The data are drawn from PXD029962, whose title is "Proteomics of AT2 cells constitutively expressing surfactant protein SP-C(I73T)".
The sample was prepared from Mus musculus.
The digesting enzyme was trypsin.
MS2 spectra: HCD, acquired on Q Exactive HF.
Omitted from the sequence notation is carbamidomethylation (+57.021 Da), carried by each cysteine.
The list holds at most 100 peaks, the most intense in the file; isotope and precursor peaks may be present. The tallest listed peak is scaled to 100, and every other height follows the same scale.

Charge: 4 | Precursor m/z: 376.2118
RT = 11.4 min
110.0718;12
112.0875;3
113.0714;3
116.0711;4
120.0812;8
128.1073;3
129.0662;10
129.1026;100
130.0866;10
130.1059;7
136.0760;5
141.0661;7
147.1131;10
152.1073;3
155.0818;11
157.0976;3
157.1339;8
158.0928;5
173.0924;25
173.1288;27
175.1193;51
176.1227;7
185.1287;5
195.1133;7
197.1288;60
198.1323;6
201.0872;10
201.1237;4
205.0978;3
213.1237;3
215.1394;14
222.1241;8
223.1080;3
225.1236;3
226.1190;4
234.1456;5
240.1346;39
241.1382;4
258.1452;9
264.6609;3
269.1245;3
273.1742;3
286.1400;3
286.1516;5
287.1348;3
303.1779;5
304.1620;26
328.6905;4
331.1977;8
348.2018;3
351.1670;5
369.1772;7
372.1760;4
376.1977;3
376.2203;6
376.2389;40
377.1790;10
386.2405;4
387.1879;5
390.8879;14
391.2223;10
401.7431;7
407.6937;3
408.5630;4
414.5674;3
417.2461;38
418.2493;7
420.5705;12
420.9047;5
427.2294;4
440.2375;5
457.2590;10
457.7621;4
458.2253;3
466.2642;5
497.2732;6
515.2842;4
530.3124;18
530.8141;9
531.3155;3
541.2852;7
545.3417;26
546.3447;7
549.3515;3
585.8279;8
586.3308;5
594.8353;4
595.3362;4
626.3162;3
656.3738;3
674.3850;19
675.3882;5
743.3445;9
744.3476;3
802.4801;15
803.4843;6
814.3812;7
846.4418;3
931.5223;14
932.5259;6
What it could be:
1) KEAIVMLHYIER, probability 0.85
2) EEVTQLKERLEK, probability 0.10
Another sequence also explains some of the peaks.
Modified residues: none
Elemental formula: C68H112N18O18S
Calculated monoisotopic mass: 1500.8123 Da
Error: +3.9 ppm
Backbone bonds with an ion: 4 of 11
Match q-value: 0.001
Protein match: Clathrin heavy chain linker domain-containing protein 1 (Clhc1, Q5M6W3)
Protein's organism: Mus musculus
Neutral mass: 1500.818 Da
Annotated peaks (first sequence): imm(H) at 110.0718, imm(R-NH3) at 112.0875, imm(Y) at 136.0760, y1-NH3 at 158.0928, y1 at 175.1193, y1 13C at 176.1227, b4-NH3^2 at 213.1237, b2-H2O at 240.1346, b2-H2O 13C at 241.1382, b2 at 258.1452, y2-H2O at 286.1516, y2-NH3 at 287.1348, y2 at 304.1620, y3 at 417.2461, y3 13C at 418.2493